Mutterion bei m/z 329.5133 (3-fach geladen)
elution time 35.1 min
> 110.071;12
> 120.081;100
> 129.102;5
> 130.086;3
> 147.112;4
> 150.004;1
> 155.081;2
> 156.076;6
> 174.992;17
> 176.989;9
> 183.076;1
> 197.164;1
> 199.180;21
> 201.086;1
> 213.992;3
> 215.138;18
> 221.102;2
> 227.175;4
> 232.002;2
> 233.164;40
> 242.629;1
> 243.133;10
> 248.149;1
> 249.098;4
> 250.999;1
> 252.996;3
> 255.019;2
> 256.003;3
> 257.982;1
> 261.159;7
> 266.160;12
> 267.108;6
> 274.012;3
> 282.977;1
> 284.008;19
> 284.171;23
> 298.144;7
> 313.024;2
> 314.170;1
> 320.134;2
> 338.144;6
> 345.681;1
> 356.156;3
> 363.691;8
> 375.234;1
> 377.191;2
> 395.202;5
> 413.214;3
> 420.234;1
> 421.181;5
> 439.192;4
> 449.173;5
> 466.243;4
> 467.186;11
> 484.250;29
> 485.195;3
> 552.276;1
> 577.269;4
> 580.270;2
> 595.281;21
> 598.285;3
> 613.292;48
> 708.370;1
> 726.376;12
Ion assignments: 120.081 immonium F | 613.292 y5 | 233.164 a2 | 484.250 y4 | 284.171 y2 | 595.281 y5-H2O | 199.180 internal II-CO | 215.138 internal IE-CO | 110.071 immonium H | 266.160 y2-H2O | 726.376 y6 | 467.186 internal EAEH | 243.133 internal IE | 363.691 y6++ | 298.144 y5-H2O++ | 261.159 b2 | 338.144 internal AEH | 267.108 internal EH | 395.202 y3-H2O | 129.102 y1-H2O | 249.098 internal EH-H2O | 227.175 internal II | 466.243 y4-H2O | 147.112 y1 | 413.214 y3 | 130.086 y1-NH3 | 320.134 internal AEH-H2O | 183.076 internal EA-H2O | 242.629 y4++ | 708.370 y6-H2O | 314.170 internal IEA | 420.234 y7++ | 201.086 internal EA
Best match: FIIEAEHK
Probability: 0.99
Other candidates: none
Molecular formula: C46H71N11O13 | Theoretical neutral mass: 985.5233 Da | Error: -5.3 ppm | Intensity explained: 79% | Cleavages seen: 7 of 7 | From protein: Thioredoxin domain-containing protein 3 (NME8, Q8N427) | Location: 182-189 | Neutral mass: 985.518 Da | Order taken from the database: none

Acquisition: Taxonomy: Homo sapiens. Fragmentation by HCD.